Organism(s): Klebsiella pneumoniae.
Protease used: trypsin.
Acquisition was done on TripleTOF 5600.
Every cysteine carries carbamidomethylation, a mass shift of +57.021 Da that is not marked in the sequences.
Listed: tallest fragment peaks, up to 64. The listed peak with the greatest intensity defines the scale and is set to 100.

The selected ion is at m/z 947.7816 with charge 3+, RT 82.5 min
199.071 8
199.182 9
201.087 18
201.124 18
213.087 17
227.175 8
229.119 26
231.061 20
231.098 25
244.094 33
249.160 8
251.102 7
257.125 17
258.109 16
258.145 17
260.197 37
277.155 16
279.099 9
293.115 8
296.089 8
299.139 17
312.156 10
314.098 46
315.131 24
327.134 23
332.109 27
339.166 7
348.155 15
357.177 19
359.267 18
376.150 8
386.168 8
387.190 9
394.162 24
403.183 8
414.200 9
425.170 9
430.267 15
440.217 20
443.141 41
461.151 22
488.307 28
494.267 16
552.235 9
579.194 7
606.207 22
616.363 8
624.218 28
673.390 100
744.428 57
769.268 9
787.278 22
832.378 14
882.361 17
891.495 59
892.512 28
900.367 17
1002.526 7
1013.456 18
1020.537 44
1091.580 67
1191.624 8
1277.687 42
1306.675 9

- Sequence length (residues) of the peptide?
  25 residues in total.

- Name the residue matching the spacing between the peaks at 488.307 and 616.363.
  Subtraction gives 128.056, which matches the residue mass of glutamine (Q) (128.059).

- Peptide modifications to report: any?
  No modification to report.

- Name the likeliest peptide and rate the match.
  DDTEYYLLSSDYVSVAEFAGQEVLK (confidence 99%)

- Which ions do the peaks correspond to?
  - internal LL-28, 199.182
- internal AE, 201.087
- internal LS, 201.124
- internal TE-18, 213.087
- internal LL, 227.175
- internal EV, 229.119
- b2, 231.061
- internal TE, 231.098
- internal YL-28, 249.160
- internal DY-28, 251.102
- internal AGQ, 257.125
- internal QE, 258.109
- internal SVA, 258.145
- y2, 260.197
- internal YL, 277.155
- internal DY, 279.099
- internal EY, 293.115
- internal YY-28, 299.139
- b3-18, 314.098
- internal GQE, 315.131
- internal YY, 327.134
- b3, 332.109
- internal QEV-18, 339.166
- internal AEF, 348.155
- internal QEV, 357.177
- y3, 359.267
- internal TEY-18, 376.150
- internal AGQE, 386.168
- internal SVAE, 387.190
- internal TEY, 394.162
- internal LSSD, 403.183
- internal GQEV, 414.200
- internal YYL, 440.217
- b4-18, 443.141
- b4, 461.151
- y4, 488.307
- b5-18, 606.207
- y5, 616.363
- b5, 624.218
- y6, 673.390
- y7, 744.428
- b6-18, 769.268
- b6, 787.278
- b7-18, 882.361
- y8, 891.495
- b7, 900.367
- y9-18, 1002.526
- b8, 1013.456
- y9, 1020.537
- y10, 1091.580
- y12, 1277.687

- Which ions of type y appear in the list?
  y2, y3, y4, y5, y6, y7, y8, y9, y10 and y12.

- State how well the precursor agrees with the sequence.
  Computed m/z 947.7833, giving -1.8 ppm error.

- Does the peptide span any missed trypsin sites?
  No site was missed.

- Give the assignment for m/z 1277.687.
  The annotation at m/z 1277.687 is y12, which stands for the last 12 residues (SVAEFAGQEVLK), charge 1+.